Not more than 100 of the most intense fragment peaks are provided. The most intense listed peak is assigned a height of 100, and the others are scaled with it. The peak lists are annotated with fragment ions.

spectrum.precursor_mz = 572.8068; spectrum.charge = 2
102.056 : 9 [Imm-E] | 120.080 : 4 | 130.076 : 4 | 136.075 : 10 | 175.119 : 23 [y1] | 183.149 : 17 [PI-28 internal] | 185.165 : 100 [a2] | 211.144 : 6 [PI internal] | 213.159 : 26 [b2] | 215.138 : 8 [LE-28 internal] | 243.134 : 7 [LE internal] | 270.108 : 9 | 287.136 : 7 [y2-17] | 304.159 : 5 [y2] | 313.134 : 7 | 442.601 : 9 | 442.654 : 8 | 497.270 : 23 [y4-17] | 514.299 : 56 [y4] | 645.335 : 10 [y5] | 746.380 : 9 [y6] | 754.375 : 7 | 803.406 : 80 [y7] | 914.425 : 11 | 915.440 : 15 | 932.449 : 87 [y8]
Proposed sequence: VLEGTMPIER
Posterior probability: 99%
Modifications: none | Theoretical neutral mass: 1143.5958 Da | Bonds covered: 7 of 9 | Protein match: Uncharacterized protein (HMPREF9195_00637, A0AA87NS27) | Neutral mass: 1143.599 Da

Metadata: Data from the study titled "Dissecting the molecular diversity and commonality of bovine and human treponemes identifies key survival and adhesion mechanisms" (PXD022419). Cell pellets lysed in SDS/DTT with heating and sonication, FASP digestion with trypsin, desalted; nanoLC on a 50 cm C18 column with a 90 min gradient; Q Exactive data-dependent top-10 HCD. The sample: material: cell pellet. Peptides were generated by digestion with trypsin. MS/MS acquired on Q Exactive.